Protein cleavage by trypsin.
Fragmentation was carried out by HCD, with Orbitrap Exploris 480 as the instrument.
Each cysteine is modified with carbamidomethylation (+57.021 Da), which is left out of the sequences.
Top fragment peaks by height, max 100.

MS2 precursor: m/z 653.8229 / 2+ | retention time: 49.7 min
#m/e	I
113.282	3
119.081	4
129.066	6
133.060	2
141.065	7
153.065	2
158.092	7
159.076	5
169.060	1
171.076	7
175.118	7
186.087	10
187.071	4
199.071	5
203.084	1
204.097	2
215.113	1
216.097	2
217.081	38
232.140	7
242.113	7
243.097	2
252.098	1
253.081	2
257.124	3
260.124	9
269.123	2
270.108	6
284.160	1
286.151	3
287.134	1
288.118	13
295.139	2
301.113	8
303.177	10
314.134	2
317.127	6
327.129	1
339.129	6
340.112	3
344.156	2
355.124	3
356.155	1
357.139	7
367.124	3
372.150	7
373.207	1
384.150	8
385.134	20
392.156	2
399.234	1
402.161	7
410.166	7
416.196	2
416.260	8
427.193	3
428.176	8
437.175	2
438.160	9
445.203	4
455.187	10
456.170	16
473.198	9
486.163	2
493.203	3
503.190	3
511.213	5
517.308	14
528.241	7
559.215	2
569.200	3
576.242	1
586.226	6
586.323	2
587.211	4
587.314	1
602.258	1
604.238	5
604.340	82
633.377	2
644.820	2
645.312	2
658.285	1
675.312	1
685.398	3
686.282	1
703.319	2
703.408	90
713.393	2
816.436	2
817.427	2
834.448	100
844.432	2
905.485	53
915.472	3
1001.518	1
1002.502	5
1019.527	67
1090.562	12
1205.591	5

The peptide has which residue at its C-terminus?
R = arginine.

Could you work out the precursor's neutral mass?
1305.631 Da; that is (m/z − 1.00728) times 2.

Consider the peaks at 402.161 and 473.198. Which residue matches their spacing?
gap=71.037; residue=alanine (A); residue mass=71.037

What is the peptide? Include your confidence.
TN(deam)ANAMVSTLAGR (confidence 0.99)

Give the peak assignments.
AG internal 129.066, y1-17 158.092, N(deam)A-28 internal 159.076, y1 175.118, AN internal 186.087, N(deam)A internal 187.071, b2-18 199.071, AM internal 203.084, y2-17 215.113, b2 217.081, y2 232.140, ANA internal 257.124, a3 260.124, b3-18 270.108, y3-17 286.151, b3 288.118, N(deam)AN internal 301.113, y3 303.177, NAM internal 317.127, N(deam)ANA internal 372.150, STLA internal 373.207, b4-18 384.150, b4-17 385.134, y4-17 399.234, b4 402.161, NAMV internal 416.196, y4 416.260, a5 445.203, b5-18 455.187, b5-17 456.170, b5 473.198, y5 517.308, a6 576.242, b6-18 586.226, y6-18 586.323, b6-17 587.211, y6-17 587.314, b6 604.238, y6 604.340, parent-18^2 644.820, parent-17^2 645.312, y7-18 685.398, b7-17 686.282, y7 703.408, y8-18 816.436, y8-17 817.427, y8 834.448, y9 905.485, y10-18 1001.518, y10-17 1002.502, y10 1019.527, y11 1090.562, y12 1205.591

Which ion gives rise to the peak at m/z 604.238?
Peak at m/z 604.238, assigned b6: the first 6 residues (TNANAM), charge 1+.

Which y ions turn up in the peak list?
y1, y2, y3, y4, y5, y6, y7, y8, y9, y10, y11 and y12.

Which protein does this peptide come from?
Cruciferin CRU1 (CRU1, P33525, Brassica napus), residues 445 to 457 (shared; other genes: 6).